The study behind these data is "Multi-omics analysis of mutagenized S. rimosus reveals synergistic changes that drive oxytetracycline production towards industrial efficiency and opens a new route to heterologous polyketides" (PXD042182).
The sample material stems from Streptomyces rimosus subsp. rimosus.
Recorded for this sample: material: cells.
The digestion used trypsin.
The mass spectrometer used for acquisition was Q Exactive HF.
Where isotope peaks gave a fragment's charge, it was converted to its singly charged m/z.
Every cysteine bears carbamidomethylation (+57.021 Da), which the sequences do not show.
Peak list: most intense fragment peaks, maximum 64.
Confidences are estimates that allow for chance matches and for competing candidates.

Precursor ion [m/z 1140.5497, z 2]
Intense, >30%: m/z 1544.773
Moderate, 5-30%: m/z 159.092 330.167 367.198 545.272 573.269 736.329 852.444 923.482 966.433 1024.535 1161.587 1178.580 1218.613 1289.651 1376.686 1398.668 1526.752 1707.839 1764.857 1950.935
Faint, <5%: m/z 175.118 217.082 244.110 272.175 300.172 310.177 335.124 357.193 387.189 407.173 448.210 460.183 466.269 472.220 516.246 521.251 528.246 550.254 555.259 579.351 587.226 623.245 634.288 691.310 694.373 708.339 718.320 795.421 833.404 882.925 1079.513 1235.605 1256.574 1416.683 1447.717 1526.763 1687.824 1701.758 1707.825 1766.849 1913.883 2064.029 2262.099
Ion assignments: 310.177 y2+ +YK | 367.198 y3+ +G | 466.269 y4+ +V | 579.351 y5+ +L | 694.373 y6+ +D | 795.421 y7+ +T | 852.444 y8+ +G | 923.482 y9+ +A | 1024.535 y10+ +T | 1161.587 y11+ +H | 1218.613 y12+ +G | 1289.651 y13+ +A | 1376.686 y14+ +S | 1447.717 y15+ +A | 1544.773 y16+ +P | 1707.839 y17+ +Y | 1764.857 y18+ +G | 882.925 y18++ | 1950.935 y19+ +W | 2064.029 y20+ +I | 217.082 b2+ +TD | 330.167 b3+ +I | 516.246 b4+ +W | 573.269 b5+ +G | 736.329 b6+ +Y | 1256.574 b12+ | 1701.758 b17+ | 1913.883 b19+ +LV | 1526.763 y16-H2O+ | 555.259 b5-H2O+ | 718.320 b6-H2O+ | 545.272 a5+ | 708.339 a6+ | 244.110 internal-WG | 272.175 internal-IW-CO | 300.172 internal-IW | 357.193 internal-IWG | 387.189 internal-GTDL | 407.173 internal-WGY | 472.220 internal-DIWG | 521.251 internal-PASAGH | 159.092 immonium W
Proposed peptide: TDIWGYPASAGHTAGTDLVGYK - 0.99
Intensity explained: 81%
Cleavages seen: 19 of 21
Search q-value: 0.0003
Organism: Streptomyces rimosus